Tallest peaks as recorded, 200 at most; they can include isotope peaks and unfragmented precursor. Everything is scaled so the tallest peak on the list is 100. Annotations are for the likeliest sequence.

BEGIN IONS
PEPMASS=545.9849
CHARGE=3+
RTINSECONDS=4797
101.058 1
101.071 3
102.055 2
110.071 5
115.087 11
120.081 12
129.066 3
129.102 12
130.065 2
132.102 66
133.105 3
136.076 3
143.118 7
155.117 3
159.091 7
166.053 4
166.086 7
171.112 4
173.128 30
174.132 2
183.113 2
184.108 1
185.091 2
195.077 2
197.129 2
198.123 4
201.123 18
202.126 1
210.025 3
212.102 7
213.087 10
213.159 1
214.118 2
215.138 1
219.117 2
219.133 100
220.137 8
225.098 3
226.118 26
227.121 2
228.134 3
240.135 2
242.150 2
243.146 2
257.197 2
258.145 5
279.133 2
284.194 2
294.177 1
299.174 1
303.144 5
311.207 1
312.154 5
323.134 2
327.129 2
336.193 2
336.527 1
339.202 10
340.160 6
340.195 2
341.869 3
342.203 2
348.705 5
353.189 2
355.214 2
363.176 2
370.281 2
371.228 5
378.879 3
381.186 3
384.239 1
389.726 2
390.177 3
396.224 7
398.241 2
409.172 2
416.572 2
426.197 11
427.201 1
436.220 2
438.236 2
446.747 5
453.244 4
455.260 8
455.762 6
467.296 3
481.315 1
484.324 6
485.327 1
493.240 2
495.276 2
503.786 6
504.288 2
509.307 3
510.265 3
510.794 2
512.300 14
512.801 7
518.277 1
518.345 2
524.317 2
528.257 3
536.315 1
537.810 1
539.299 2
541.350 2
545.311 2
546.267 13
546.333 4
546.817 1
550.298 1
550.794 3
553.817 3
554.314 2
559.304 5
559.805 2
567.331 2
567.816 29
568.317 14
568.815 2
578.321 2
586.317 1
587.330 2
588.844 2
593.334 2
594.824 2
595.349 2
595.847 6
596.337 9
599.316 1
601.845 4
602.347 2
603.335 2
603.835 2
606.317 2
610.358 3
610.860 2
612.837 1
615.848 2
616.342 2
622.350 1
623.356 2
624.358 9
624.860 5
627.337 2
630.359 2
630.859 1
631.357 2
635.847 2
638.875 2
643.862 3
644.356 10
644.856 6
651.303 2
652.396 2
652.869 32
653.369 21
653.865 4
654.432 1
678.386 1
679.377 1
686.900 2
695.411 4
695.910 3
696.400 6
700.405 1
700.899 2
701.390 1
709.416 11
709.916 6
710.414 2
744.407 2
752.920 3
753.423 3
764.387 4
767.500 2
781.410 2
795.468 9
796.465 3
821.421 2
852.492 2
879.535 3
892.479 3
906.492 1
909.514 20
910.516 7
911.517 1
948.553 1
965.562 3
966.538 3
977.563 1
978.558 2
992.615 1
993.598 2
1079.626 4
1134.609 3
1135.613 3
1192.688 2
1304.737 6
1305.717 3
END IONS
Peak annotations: 101.071 [Imm-Q], 129.102 [b2++], 132.102 [y1], 133.105 [y1 isotope], 143.118 [int. LG-CO], 171.112 [int. LG], 184.108 [int. NP-CO], 185.091 [int. PD-CO], 198.123 [int. PQ-CO], 201.123 [y2-H2O], 202.126 [y2-H2O isotope], 212.102 [int. NP], 213.087 [int. PD], 214.118 [int. VN], 219.133 [y2], 220.137 [y2 isotope], 226.118 [int. PQ], 227.121 [int. PQ isotope], 228.134 [int. IN], 240.135 [int. GIS-H2O], 242.150 [int. QL], 257.197 [b2], 258.145 [int. GIS], 284.194 [int. LGI], 312.154 [int. PDV], 327.129 [int. NPD], 339.202 [int. PQL], 340.160 [int. NPQ], 340.195 [b6-NH3++], 348.705 [b6++], 370.281 [b3], 371.228 [y4-H2O], 389.726 [b7-NH3++], 396.224 [int. PQLG], 398.241 [b7++], 426.197 [int. NPDV], 427.201 [int. NPDV isotope], 446.747 [b8-NH3++], 453.244 [int. NPQL], 455.260 [b8++], 455.762 [b8++ isotope], 467.296 [b4-NH3], 484.324 [b4], 485.327 [b4 isotope], 495.276 [b9-NH3++], 503.786 [b9++], 504.288 [b9++ isotope], 509.307 [int. PQLGI], 559.304 [b10-NH3++], 559.805 [b10-NH3++ isotope], 567.816 [b10++], 568.317 [b10++ isotope], 568.815 [b10++ 2nd isotope], 596.337 [int. PQLGIS], 615.848 [b11-NH3++], 624.358 [b11++], 624.860 [b11++ isotope], 643.862 [b12-H2O++], 644.356 [b12-NH3++], 644.856 [b12-NH3++ isotope], 652.869 [b12++], 653.369 [b12++ isotope], 653.865 [b12++ 2nd isotope], 678.386 [b6-H2O], 679.377 [b6-NH3], 696.400 [b6], 700.405 [b13-H2O++], 700.899 [b13-NH3++], 709.416 [b13++], 709.916 [b13++ isotope], 710.414 [b13++ 2nd isotope], 744.407 [b14-NH3++], 752.920 [b14++], 753.423 [b14++ isotope], 795.468 [b7], 796.465 [b7 isotope], 892.479 [b8-NH3], 909.514 [b8], 910.516 [b8 isotope], 911.517 [b8 2nd isotope], 1304.737 [b12]
Candidate: KKINPDVNPQLGISL 0.99
PTMs: none
Elemental formula: C73H126N20O22
Monoisotopic mass: 1634.9356 Da
Precursor error: -1.6 ppm
Bonds covered: 12 of 14
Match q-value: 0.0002
Protein: ELMO domain-containing protein 1 (ELMOD1, Q8N336)
Residues: 88-102
Neutral mass: 1634.933 Da
Residues whose order the peaks leave open: P5-D6

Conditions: The sample material stems from Homo sapiens. Sample conditions: material: prefrontal cortex, sarkosyl-insoluble filament extract; clinical group: FTLD-TDP type C; extract: sarkosyl-insoluble, chymotrypsin digest; fraction: 4. Digestion protease: chymotrypsin. Spectra from Q Exactive Plus, fragmentation method HCD.